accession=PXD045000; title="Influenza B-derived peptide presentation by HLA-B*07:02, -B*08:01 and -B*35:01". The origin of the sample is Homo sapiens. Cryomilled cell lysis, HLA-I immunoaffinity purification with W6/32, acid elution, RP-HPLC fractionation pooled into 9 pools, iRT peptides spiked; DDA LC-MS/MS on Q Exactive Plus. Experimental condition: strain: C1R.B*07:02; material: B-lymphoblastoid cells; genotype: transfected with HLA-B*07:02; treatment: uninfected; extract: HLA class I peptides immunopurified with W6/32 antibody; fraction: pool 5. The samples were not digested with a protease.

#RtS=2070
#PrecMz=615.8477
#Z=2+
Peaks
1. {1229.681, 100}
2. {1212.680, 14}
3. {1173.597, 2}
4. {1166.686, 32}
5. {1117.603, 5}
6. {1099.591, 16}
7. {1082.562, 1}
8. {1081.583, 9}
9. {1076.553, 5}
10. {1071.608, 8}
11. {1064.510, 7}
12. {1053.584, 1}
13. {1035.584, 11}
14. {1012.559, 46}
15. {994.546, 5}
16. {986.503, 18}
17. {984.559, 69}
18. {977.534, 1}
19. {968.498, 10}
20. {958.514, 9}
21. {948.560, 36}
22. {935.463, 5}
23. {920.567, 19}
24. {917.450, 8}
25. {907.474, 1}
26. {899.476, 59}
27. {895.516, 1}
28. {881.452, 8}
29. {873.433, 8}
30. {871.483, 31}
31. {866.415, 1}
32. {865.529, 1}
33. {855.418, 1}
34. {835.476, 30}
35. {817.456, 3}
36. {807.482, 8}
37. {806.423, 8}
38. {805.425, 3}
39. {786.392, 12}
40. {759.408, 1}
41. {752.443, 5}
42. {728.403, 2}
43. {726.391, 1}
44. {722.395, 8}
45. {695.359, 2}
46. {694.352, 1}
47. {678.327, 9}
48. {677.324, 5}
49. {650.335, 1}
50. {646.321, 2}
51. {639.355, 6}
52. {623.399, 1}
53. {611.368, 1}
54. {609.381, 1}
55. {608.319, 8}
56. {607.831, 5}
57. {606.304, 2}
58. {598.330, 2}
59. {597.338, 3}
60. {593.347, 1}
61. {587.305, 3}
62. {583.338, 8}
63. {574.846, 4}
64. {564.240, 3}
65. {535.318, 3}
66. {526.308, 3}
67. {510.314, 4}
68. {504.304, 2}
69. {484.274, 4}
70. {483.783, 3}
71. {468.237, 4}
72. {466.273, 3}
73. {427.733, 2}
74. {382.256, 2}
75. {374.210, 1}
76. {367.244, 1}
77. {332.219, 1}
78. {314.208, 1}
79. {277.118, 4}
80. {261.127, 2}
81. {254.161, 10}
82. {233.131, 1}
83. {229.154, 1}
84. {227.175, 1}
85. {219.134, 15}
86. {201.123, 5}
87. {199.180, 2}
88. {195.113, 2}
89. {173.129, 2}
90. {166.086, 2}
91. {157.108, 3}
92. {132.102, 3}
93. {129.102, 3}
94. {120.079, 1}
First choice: RPKQEM(+15.99)LLSL, probability 99%
Modified residues: oxidation on M6 | Elemental formula: C53H95N15O16S | Precursor mass error: +0.5 ppm | Cleavages seen: 8 of 9 | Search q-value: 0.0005 | Protein match: Lymphocyte-specific protein 1 (LSP1, P33241) | Residues: 58-67 | Neutral mass: 1229.681 Da
Peak assignments: 132.102 y1, 219.134 y2, 332.219 y3, 977.534 y8, 254.161 b2, 382.256 b3, 510.314 b4, 639.355 b5, 786.392 b6, 899.476 b7, 1012.559 b8, 1099.591 b9, 201.123 y2-H2O, 314.208 y3-H2O, 722.395 b6-CH4SO, 835.476 b7-CH4SO, 948.560 b8-CH4SO, 994.546 b8-H2O, 1081.583 b9-H2O, 1082.562 b9-NH3, 871.483 a7, 984.559 a8, 374.210 int M(+15.99)LL